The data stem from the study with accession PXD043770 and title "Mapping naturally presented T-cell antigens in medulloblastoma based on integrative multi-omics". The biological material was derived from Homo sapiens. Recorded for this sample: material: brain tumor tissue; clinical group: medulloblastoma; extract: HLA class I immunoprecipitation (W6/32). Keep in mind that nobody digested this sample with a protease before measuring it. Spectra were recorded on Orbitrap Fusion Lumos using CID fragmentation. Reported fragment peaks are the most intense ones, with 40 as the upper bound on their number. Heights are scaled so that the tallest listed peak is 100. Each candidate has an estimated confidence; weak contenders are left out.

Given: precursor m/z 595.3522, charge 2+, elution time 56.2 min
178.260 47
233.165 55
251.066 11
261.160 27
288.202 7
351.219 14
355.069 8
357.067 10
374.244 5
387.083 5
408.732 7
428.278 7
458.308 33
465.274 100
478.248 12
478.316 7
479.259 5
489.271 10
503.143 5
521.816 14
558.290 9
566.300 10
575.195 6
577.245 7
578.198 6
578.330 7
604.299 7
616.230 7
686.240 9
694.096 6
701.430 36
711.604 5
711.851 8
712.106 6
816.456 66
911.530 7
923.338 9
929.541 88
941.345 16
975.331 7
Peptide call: FIIDDKGILR
Probability correct: 0.99
Calculated monoisotopic mass: 1188.6867 Da
Error: +2.7 ppm
Share of listed intensity explained: 67%
Cleavages seen: 7 of 9
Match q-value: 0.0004
Measured neutral mass: 1188.690 Da
Labelled peaks:
465.274,y8++
929.541,y8
816.456,y7
233.165,a2
701.430,y6
458.308,y4
261.160,b2
351.219,y6++
521.816,y9++
489.271,b4
604.299,b5
911.530,y8-H2O
288.202,y2
408.732,y7++
374.244,b3